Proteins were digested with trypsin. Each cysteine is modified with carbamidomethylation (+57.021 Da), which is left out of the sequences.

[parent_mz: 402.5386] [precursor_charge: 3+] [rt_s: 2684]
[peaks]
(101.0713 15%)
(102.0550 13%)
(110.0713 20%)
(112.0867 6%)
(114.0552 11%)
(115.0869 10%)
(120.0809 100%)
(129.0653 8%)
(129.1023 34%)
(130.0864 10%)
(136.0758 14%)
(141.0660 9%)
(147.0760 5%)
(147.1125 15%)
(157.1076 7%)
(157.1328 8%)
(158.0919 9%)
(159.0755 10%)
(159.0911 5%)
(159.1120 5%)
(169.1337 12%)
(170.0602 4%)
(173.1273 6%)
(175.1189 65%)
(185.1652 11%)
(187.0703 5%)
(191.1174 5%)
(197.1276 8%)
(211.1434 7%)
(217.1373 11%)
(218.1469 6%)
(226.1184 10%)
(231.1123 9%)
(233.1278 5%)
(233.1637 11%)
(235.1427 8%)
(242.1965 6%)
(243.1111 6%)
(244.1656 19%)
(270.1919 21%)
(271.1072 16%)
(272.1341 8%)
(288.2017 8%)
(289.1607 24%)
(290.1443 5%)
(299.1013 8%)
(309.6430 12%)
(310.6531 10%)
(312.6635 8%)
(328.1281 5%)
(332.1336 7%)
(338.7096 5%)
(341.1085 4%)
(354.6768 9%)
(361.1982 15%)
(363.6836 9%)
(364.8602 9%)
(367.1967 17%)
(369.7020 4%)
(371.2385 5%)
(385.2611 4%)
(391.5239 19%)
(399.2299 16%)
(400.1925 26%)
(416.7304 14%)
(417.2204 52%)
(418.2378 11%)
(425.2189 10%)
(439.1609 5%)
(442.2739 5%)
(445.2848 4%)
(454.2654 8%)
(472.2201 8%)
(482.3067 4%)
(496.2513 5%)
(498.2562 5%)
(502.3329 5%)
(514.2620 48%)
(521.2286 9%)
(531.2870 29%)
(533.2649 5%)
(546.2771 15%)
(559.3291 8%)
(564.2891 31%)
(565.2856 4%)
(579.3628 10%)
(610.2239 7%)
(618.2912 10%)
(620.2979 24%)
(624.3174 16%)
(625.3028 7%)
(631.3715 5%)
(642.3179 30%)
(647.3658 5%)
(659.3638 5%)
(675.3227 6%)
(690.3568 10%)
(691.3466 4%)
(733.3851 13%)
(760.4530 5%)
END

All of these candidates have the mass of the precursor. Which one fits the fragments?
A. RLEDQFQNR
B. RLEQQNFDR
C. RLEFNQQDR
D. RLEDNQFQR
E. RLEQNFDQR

RLEDQFQNR, option A. Totals of matched b and y ions: 8 for A, 4 for B, 4 for C, 4 for D and 3 for E.

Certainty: 99%
Fragment matches: 175.1189 = y1, 289.1607 = y2, 417.2204 = y3, 564.2891 = y4, 270.1919 = b2, 399.2299 = b3, 514.2620 = b4, 642.3179 = b5, 157.1076 = y1-H2O, 158.0919 = y1-NH3, 272.1341 = y2-NH3, 400.1925 = y3-NH3, 546.2771 = y4-H2O, 675.3227 = y5-NH3, 191.1174 = b3-H2O++, 496.2513 = b4-H2O, 242.1965 = a2, 371.2385 = a3, 101.0713 = imm. Q, 102.0550 = imm. E, 112.0867 = imm. R-NH3, 120.0809 = imm. F
Probable co-eluting peptide: NPYVLSDKDR, charge 3, m/z 402.88; its peaks: 290.1443 = y2, 418.2378 = y3, 533.2649 = y4, 620.2979 = y5, 733.3851 = y6